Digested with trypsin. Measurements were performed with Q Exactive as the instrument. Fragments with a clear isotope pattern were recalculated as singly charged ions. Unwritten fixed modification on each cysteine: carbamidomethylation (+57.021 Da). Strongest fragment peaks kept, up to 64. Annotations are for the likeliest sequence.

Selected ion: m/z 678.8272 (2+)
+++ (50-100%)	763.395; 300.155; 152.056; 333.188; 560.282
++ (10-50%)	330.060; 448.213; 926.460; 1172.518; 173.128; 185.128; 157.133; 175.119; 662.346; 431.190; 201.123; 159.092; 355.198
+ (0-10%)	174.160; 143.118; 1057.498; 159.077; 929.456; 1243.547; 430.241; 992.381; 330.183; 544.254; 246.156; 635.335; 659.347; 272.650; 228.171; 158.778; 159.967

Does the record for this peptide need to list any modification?
Yes. The peptide carries the following: deamidation on N9.

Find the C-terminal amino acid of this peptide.
That is arginine (R).

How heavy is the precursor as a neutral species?
The expression (m/z − 1.00728) × 2 evaluates to 1355.640 Da.

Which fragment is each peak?
763.395 y7; 300.155 b3; 333.188 y3; 448.213 y4; 926.460 y8; 1172.518 y10; 185.128 b2; 157.133 a2; 175.119 y1; 662.346 y6; 431.190 b4; 1057.498 y9; 159.077 internal-AS; 1243.547 y11

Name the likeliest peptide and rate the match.
LADMYTTLN(deam)ASR
Confidence: 0.99
Not ruled out: none

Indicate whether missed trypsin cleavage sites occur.
Count: 0.

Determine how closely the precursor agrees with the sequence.
Referenced to the computed m/z of 678.8268, the error is +0.5 ppm.

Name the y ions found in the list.
y1, y3, y4, y6, y7, y8, y9, y10 and y11.